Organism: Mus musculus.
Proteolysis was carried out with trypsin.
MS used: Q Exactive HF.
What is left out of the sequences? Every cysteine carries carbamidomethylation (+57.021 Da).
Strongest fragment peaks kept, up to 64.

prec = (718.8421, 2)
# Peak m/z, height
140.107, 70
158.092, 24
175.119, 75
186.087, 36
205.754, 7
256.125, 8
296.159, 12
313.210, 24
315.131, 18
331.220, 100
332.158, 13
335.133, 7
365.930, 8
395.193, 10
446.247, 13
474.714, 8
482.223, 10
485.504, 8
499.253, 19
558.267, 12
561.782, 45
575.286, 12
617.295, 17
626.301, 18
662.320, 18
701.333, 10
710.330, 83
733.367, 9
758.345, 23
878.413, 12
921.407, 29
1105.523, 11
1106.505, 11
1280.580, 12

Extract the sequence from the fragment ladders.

Converting the precursor at m/z 718.8421 (2+) to neutral mass gives 1435.670 Da.

The y ions, taken from the C-terminus, build up from water plus a proton (19.018):
y1 175.119: +156.101 = R
y2 331.220: +156.101 = R
y3 446.247: +115.027 = D
y4 575.286: +129.039 = E
From the last y ion up to MH+: 861.39 = a gap, left open

b ions read from the N-terminal end; the starting point is a proton (1.007):
b2 186.087: +185.080 = a gap that could be A + N, or G + Q
b3 315.131: +129.044 = E
b? 499.253: +184.122 = a gap that could be A + L/I
b? 662.320: +163.067 = Y

Between the cleavages of b 662.320 and y 575.286, by the precursor mass: 200.08 = a gap that could be A + E

These singly charged ions give only part of the sequence: [gap 185.080]E[gap 184.122]Y[gap 200.08]EDRR.

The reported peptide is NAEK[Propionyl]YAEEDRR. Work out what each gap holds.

NA accounts for the 185.080 gap (calc. 185.080).
K[Propionyl] accounts for the 184.122 gap (calc. 184.121).
AE accounts for the 200.08 gap (calc. 200.080).
The whole peptide comes to 1435.669 Da, against 1435.670 measured.

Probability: 90%
Ions assigned:
y1 175.119
y2 331.220
y3 446.247
y4 575.286
y8(2+) 561.782
y9(2+) 626.301
b2 186.087
b3 315.131
b4 499.253
b5 662.320
y2-H2O 313.210
y4-NH3 558.267
y6-NH3 758.345
y7-NH3 921.407
y8-NH3 1105.523
y9-H2O(2+) 617.295
b4-NH3 482.223
a2 158.092
prec-NH3(2+) 710.330